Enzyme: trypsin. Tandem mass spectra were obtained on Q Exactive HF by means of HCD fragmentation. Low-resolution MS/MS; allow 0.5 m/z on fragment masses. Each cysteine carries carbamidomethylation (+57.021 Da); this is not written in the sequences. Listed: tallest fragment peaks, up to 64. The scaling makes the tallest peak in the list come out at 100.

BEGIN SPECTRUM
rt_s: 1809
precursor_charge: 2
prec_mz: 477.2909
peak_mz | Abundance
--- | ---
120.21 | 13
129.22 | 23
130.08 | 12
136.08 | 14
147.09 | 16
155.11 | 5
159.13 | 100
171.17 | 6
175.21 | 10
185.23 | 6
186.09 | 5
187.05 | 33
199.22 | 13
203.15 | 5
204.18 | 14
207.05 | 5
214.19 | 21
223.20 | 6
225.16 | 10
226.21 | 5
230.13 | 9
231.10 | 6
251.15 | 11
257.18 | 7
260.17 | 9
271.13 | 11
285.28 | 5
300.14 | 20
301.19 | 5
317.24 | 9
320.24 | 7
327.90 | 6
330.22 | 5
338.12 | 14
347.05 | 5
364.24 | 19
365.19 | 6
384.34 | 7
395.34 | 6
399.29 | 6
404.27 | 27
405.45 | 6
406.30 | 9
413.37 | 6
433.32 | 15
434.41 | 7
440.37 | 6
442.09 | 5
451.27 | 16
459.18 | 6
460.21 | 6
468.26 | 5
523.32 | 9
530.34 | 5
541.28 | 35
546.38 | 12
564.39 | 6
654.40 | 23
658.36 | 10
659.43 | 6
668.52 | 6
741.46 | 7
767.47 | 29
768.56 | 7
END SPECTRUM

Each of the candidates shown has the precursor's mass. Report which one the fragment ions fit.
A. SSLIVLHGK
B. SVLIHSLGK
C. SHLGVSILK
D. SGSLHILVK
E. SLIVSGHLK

The answer is B. The b and y ions that match come to 5 for A, 14 for B, 10 for C, 4 for D and 8 for E.

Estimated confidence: 99%
Peak identities: y1 +K 147.09, y2 +G 204.18, y3 +L 317.24, y4 +S 404.27, y5 +H 541.28, y5++ 271.13, y6 +I 654.40, y7 +L 767.47, b2 +SV 187.05, b3 +L 300.14, b4 +I 413.37, y5-H2O 523.32, b4-H2O 395.34, a2 159.13, precursor-H2O++ 468.26, y4 13C 405.45, y7 13C 768.56